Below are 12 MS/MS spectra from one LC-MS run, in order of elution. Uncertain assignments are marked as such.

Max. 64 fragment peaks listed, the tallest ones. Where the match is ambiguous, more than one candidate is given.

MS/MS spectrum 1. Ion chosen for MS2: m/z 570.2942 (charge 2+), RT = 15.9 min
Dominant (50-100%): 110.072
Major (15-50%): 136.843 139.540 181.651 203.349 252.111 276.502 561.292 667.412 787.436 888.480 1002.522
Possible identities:
1) HNTLLEEQR 85%
Peak identities: 787.44 [y6]; 888.48 [y7]; 1002.52 [y8]; 252.11 [b2]; 561.29 [precursor-H2O(2+)]; 110.07 [imm(H)]

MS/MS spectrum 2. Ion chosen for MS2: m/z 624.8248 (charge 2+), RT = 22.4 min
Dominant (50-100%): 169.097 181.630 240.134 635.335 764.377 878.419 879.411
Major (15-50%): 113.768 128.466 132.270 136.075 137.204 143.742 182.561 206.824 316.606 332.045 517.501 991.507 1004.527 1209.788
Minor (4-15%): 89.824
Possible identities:
1) VSALNESVSGSAK 90%
Peak identities: 635.34 [y7]; 764.38 [y8]; 878.42 [y9]; 991.51 [y10]; 169.10 [b2-H2O]; 240.13 [b3-H2O]

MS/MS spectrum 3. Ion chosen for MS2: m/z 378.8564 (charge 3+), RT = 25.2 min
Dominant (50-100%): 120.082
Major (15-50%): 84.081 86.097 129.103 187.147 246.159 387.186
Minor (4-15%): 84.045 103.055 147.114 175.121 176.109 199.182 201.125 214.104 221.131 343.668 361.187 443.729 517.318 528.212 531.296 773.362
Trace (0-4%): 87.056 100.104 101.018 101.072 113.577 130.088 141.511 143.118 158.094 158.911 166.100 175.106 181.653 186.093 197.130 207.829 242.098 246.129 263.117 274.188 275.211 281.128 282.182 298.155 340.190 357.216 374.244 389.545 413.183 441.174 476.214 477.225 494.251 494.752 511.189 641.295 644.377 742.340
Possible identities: none found

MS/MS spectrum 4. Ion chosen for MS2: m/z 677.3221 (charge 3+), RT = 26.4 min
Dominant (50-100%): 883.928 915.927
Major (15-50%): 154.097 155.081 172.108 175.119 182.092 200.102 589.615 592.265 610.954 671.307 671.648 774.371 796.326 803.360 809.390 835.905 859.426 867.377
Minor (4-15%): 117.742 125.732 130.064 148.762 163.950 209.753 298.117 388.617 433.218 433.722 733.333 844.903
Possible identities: no reliable match

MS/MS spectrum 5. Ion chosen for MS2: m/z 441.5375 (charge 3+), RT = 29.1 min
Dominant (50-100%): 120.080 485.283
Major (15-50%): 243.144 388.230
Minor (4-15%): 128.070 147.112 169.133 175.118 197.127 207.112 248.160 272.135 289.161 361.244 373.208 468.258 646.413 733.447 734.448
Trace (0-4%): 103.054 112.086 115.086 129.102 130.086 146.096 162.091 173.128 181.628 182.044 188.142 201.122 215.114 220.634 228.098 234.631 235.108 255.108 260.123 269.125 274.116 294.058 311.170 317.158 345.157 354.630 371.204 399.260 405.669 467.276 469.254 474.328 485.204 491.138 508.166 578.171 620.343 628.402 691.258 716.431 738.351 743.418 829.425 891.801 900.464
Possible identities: unknown

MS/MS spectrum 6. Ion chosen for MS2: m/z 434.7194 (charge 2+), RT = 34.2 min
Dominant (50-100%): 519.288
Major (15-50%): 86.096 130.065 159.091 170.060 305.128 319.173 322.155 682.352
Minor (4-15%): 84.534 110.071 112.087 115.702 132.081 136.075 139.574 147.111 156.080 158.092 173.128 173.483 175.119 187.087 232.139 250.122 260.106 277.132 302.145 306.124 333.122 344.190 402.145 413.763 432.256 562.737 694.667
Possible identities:
1) WYLSGSR 75%
Peak identities: 175.12 [y1]; 319.17 [y3]; 519.29 [y5]; 682.35 [y6]; 158.09 [y1-NH3]; 302.15 [y3-NH3]; 322.16 [a2]; 86.10 [imm(L/I)]; 112.09 [imm(R-NH3)]; 136.08 [imm(Y)]; 159.09 [imm(W)]

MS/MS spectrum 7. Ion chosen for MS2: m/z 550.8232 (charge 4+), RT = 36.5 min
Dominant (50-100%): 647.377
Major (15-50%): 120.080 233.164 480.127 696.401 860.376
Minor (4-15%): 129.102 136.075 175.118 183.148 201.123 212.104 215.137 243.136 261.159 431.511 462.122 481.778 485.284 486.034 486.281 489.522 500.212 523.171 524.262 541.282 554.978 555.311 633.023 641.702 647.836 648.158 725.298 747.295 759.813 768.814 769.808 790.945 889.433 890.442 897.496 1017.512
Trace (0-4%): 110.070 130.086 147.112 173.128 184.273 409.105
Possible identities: not identified

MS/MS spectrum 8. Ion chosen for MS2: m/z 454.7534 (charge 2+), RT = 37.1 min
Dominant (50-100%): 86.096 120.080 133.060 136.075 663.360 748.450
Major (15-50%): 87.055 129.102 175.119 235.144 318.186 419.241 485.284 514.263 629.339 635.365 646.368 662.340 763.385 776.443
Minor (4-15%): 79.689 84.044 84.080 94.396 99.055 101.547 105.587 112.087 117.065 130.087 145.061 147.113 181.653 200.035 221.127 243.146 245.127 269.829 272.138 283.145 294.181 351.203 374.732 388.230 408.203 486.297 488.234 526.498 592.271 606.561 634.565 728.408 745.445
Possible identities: no reliable match

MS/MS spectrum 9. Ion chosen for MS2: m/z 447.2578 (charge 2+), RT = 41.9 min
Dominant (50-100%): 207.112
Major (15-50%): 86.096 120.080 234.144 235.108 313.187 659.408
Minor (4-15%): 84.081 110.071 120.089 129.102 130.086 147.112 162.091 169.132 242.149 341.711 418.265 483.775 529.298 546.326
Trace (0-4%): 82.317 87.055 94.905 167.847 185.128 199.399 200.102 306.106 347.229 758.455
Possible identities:
1) SFLQAISK 98%
Peak identities: 147.11 [y1]; 234.14 [y2]; 347.23 [y3]; 418.27 [y4]; 546.33 [y5]; 659.41 [y6]; 235.11 [b2]; 129.10 [y1-H2O]; 130.09 [y1-NH3]; 529.30 [y5-NH3]; 207.11 [a2]; 185.13 [internal AI]; 200.10 [internal QA]; 242.15 [internal LQ]; 313.19 [internal LQA]; 84.08 [imm(K-NH3)]; 86.10 [imm(L/I)]; 120.08 [imm(F)]

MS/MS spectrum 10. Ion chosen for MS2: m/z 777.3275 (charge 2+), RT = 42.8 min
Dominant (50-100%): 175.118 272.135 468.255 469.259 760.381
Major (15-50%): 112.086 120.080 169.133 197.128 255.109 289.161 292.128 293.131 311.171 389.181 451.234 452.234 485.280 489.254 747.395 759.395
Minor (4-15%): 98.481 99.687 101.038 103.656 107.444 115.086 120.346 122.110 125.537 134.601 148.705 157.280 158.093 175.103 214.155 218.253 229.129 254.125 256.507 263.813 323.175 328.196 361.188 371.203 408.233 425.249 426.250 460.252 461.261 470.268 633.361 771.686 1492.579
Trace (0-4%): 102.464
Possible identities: none found

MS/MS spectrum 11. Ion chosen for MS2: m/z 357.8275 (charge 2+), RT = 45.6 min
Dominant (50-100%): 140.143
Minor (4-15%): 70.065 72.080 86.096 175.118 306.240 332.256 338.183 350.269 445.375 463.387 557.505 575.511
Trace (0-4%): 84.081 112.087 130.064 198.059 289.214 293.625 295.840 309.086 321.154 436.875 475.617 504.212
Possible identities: unassigned

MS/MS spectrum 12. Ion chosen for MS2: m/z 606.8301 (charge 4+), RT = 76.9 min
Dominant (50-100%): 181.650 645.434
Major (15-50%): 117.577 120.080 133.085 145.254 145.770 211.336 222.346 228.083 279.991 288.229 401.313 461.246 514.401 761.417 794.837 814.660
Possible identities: not identified

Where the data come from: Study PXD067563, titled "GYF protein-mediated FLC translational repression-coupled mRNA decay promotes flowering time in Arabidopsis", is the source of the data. The sample material stems from Arabidopsis thaliana. Recorded for this sample: material: seedlings; time: 1 week old; genotype: gyf-1 complemented with pGYF1-GYF1-GFP; treatment: GFP-Trap pull-down; extract: GFP-Trap immunoprecipitate, on-bead digest. Digestion of the proteins employed trypsin. Run on Orbitrap Eclipse, fragmented with HCD.